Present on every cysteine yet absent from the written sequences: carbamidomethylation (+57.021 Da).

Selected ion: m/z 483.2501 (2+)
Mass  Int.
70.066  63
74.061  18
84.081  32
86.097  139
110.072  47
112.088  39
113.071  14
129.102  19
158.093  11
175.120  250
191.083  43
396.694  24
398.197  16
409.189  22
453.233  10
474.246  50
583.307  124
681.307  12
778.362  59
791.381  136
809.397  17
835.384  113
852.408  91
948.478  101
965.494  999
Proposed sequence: IGPDRHDR
Estimated confidence: very strong
Calculated mass: 964.4839 Da
Cleavages seen: 4 of 7
Protein match: Peptidase M16 inactive domain protein (SRIMR7_10005, A0ABY3YWU7)
Protein positions: 274-281
Taxon: Streptomyces rimosus
Residues whose order the peaks leave open: P3-D4, R5-D7
Annotation:
175.120,y1
583.307,y4
398.197,y6^2
852.408,y7
791.381,b7
158.093,y1-NH3
681.307,y5-NH3
778.362,y6-NH3
835.384,y7-NH3
474.246,precursor-H2O^2
965.494,precursor
70.066,P immonium
86.097,L/I immonium
110.072,H immonium
112.088,R-NH3 immonium

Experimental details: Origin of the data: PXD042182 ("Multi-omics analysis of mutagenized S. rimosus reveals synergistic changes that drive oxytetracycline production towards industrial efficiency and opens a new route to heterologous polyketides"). This sample is of Streptomyces rimosus subsp. rimosus origin. Conditions of this sample: material: cells. Proteins were subjected to digestion with trypsin. Recorded on Q Exactive HF. Fragment peaks have been charge-reduced to 1+ wherever their charge could be determined.